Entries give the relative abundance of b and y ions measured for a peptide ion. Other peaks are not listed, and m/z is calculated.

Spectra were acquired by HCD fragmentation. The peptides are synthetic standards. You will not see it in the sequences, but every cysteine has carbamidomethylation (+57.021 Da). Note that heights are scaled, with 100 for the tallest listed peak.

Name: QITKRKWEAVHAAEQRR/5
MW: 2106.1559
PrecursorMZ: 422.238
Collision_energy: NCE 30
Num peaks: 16
175.119 13 y1
230.143 56 y3 2+
289.823 48 y7 3+
322.846 2 y8 3+
330.183 17 y5 2+
346.525 5 y9 3+
365.701 100 y6 2+
434.231 73 y7 2+
483.765 11 y8 2+
494.264 3 y12 3+
519.284 17 y9 2+
546.297 3 y13 3+
583.805 6 y10 2+
588.996 5 y14 3+
622.678 6 y15 3+
676.845 3 y11 2+

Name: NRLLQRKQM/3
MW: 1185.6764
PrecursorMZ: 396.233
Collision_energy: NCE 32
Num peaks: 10
150.058 30 y1
271.151 40 b2
384.235 45 b3
391.243 23 b6 2+
455.291 100 b7 2+
497.319 26 b4
519.320 27 b8 2+
562.313 6 y4
625.378 7 b5
690.372 10 y5

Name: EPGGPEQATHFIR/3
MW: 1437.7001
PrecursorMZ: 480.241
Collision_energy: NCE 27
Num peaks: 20
175.119 7 y1
227.103 13 b2
284.124 2 b3
286.669 5 y4 2+
288.203 4 y2
337.193 4 y5 2+
341.146 4 b4
372.711 10 y6 2+
435.271 11 y3
436.741 11 y7 2+
501.262 15 y8 2+
549.788 100 y9 2+
572.330 10 y4
578.299 20 y10 2+
606.810 88 y11 2+
655.336 2 y12 2+
673.378 11 y5
744.415 15 y6
872.474 13 y7
1001.516 4 y8

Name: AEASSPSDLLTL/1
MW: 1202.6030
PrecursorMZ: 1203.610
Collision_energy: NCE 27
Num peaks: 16
201.087 3 b2
233.150 1 y2
272.124 6 b3
359.156 2 b4
446.188 10 b5
543.241 1 b6
574.345 1 y5
630.273 5 b7
745.300 26 b8
758.429 100 y7
845.461 17 y8
858.384 58 b9
932.494 4 y9
971.468 55 b10
1003.531 6 y10
1072.516 27 b11